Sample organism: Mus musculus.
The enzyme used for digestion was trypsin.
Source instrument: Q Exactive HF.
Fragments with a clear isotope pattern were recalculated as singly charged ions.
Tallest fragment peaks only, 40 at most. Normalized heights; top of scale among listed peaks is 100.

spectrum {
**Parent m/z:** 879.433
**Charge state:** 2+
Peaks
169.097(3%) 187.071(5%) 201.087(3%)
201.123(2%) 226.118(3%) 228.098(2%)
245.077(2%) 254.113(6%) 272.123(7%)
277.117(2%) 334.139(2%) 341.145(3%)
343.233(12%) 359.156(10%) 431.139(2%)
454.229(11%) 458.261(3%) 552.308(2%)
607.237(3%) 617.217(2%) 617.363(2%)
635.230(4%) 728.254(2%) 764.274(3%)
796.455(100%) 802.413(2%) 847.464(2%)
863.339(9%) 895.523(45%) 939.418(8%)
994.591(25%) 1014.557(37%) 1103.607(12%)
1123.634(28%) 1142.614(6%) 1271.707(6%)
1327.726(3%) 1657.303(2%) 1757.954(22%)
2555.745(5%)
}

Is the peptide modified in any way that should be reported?
None to report.

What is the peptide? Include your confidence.
ADEDGFEVVPIQDPVK [0.99]

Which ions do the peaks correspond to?
b2 187.071
DE internal 245.077
FE internal 277.117
GFE internal 334.139
QDP internal 341.145
y3 343.233
b4 431.139
PIQD internal 454.229
y4 458.261
a6 607.237
b6-H2O 617.217
b6 635.230
b7 764.274
y7 796.455
b8 863.339
y8 895.523
y9 994.591
y10 1123.634
y12 1327.726

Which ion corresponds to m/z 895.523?
m/z 895.523: y8, the last 8 residues (VPIQDPVK), charge 1+.

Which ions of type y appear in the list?
y3, y4, y7, y8, y9, y10 and y12.

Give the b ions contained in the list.
b2, b4, b6, b7 and b8.